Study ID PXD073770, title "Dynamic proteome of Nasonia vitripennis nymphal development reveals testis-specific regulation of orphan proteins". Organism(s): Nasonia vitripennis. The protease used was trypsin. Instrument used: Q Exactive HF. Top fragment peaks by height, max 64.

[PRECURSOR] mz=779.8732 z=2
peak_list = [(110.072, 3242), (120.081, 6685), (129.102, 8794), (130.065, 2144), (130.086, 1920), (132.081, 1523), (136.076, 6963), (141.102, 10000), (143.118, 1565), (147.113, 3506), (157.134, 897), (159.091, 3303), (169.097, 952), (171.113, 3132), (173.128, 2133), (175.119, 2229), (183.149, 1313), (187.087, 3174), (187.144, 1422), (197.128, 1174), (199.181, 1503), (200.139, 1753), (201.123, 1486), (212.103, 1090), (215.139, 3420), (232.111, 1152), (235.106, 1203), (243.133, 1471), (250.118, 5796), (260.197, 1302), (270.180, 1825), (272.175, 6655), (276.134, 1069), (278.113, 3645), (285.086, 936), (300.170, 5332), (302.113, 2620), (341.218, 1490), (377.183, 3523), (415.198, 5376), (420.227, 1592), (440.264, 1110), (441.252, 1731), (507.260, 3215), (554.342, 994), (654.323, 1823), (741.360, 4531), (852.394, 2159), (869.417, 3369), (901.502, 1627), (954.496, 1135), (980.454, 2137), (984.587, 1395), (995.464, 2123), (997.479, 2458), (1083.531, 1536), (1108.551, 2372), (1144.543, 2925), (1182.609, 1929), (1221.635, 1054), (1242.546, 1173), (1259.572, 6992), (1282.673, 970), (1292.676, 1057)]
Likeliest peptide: LWDFQQSFSC[Carbamidomethyl]IK
Posterior probability: 99%
Modifications: carbamidomethylation on C10
Error: +2.1 ppm
Intensity explained: 44%
Bonds covered: 10 of 11
Protein: Lissencephaly-1 homolog (100113798, A0A7M7QWW2)
Residues: 176-187
Organism: Nasonia vitripennis
Neutral mass: 1557.732 Da
Order not shown by the fragments: L1-W2
Identified fragments: 129.10 y1-H2O, 1259.57 y10, 120.08 Imm-F, 272.18 a2, 415.20 b3, 300.17 b2, 741.36 y6, 147.11 y1, 869.42 y7, 159.09 Imm-W, 507.26 y4, 1144.54 y9, 997.48 y8, 852.39 y7-NH3, 980.45 y8-NH3, 130.09 y1-NH3, 654.32 y5, 420.23 y3, 260.20 y2, 1242.55 y10-NH3
Further peaks fit a co-eluting peptide: NYVVEDGDIIFFK, 2+, precursor 779.89. Ions: 278.11 b2, 377.18 b3, 441.25 y3, 954.50 y8, 1083.53 y9, 1182.61 y10